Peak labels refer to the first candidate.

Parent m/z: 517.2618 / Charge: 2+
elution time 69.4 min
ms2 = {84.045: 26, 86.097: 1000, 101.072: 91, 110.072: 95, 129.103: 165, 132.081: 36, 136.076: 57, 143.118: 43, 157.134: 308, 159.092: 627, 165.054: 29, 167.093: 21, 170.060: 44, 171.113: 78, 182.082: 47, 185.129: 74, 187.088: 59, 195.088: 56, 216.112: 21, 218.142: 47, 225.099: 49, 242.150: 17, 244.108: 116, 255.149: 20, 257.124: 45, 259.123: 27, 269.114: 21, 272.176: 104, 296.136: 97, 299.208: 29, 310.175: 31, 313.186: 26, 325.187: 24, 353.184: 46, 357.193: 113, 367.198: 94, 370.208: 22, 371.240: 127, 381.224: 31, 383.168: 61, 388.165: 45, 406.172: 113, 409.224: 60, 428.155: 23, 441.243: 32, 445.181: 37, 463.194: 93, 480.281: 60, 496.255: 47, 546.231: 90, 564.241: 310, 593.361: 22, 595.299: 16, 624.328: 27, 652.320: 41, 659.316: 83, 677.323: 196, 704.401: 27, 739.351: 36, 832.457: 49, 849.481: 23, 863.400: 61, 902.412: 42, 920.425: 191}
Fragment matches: 86.097: imm(L/I) | 159.092: imm(W) | 564.241: y5+ | 677.323: y6+ | 920.425: y8+ | 244.108: internal-GW | 357.193: b3+ | 406.172: y3+ | 296.136: internal-TGH | 110.072: imm(H) | 463.194: y4+ | 546.231: y5-H2O+ | 659.316: y6-H2O+ | 171.113: b2+ | 383.168: internal-TGHS | 863.400: y7+ | 136.076: imm(Y) | 195.088: internal-GH | 225.099: internal-HS | 182.082: y1+ | 388.165: y3-H2O+ | 143.118: a2+ | 902.412: y8-H2O+ | 445.181: y4-H2O+ | 167.093: internal-GH-CO | 216.112: internal-GW-CO | 269.114: y2+
Candidates, best first:
1. IGWITGHSY	high
Modifications: none
Calculated monoisotopic mass: 1032.5029 Da
Intensity explained: 65%
Cleavages seen: 8 of 8
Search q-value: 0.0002
Measured neutral mass: 1032.509 Da
Another precursor seems to contribute: AIQQILGKY, charge 2, m/z 517.31; its peaks: 185.129: b2+ | 310.175: y2+ | 313.186: b3+ | 367.198: y3+ | 441.243: b4+ | 480.281: y4+ | 593.361: y5+ | 849.481: y7+

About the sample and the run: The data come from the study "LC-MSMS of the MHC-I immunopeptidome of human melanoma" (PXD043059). Taxonomy: Homo sapiens. Recorded for this sample: extract: MHC class I immunoprecipitated peptides. There was no protease digestion in this experiment. Instrument = orbitrap.